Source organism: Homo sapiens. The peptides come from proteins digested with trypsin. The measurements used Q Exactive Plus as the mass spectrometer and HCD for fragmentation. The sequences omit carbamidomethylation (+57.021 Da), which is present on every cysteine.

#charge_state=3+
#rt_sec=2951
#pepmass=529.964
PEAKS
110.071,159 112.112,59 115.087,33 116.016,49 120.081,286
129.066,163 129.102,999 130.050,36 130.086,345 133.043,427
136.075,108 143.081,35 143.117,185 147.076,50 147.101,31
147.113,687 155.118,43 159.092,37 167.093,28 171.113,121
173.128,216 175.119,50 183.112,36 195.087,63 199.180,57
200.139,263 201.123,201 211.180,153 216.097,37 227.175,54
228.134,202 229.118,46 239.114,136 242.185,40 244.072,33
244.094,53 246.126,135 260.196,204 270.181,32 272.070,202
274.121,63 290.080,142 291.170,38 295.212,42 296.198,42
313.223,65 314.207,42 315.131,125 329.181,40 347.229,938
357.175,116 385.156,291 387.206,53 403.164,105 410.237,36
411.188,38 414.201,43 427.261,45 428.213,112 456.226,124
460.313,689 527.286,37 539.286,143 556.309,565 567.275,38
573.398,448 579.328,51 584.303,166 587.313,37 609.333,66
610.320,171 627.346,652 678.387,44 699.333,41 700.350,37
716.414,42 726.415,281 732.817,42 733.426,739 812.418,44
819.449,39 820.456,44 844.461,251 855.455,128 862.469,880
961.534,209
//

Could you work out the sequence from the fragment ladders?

In neutral form, the 3+ precursor at m/z 529.964 has a mass of 1586.870 Da.

y ions in order from the C-terminus, measured from water plus a proton (19.018):
y1 147.113: +128.095 = K
y2 260.196: +113.083 = L/I
y3 347.229: +87.033 = S
y4 460.313: +113.084 = L/I
y5 573.398: +113.085 = L/I
y6 733.426: +160.028 = C(+57.02)
y7 862.469: +129.043 = E
y8 961.534: +99.065 = V
Final y -> MH+: 626.34 = a gap (residues unknown)

b series, N-terminal residue first, counted from a proton (1.007):
b2 200.139: +199.132 = a gap (could be A + K, in either order)
b3 313.223: +113.084 = L/I
b4 427.261: +114.038 = N
b5 556.309: +129.048 = E
b6 627.346: +71.037 = A
b7 726.415: +99.069 = V
b8 855.455: +129.040 = E

Reading, N- to C-terminus: [199.132 Da]LNEAVECLLSLK (unresolved stretches are given as masses). I and L are not distinguished.

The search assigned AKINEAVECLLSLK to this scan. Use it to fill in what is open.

- AK: calculated 199.132, observed 199.132
Calculated mass 1586.870 Da; observed 1586.870 Da.

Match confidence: 0.99
Matched peaks:
147.113	y1
260.196	y2
347.229	y3
460.313	y4
573.398	y5
733.426	y6
862.469	y7
961.534	y8
200.139	b2
313.223	b3
427.261	b4
556.309	b5
627.346	b6
726.415	b7
855.455	b8
129.102	y1-H2O
130.086	y1-NH3
242.185	y2-H2O
844.461	y7-H2O
183.112	b2-NH3
295.212	b3-H2O
296.198	b3-NH3
410.237	b4-NH3
539.286	b5-NH3
609.333	b6-H2O
610.320	b6-NH3
143.117	internal AV-CO
171.113	internal AV
173.128	internal LS-CO
199.180	internal LL-CO
201.123	internal LS
216.097	internal NE-CO
227.175	internal LL
228.134	internal IN
229.118	internal VE
244.094	internal NE
246.126	internal CL-CO
272.070	internal EC-H2O
274.121	internal CL
290.080	internal EC
314.207	internal LLS
315.131	internal NEA
357.175	internal INE
385.156	internal ECL-H2O
387.206	internal CLL
403.164	internal ECL
414.201	internal NEAV
428.213	internal INEA
133.043	imm C(cam)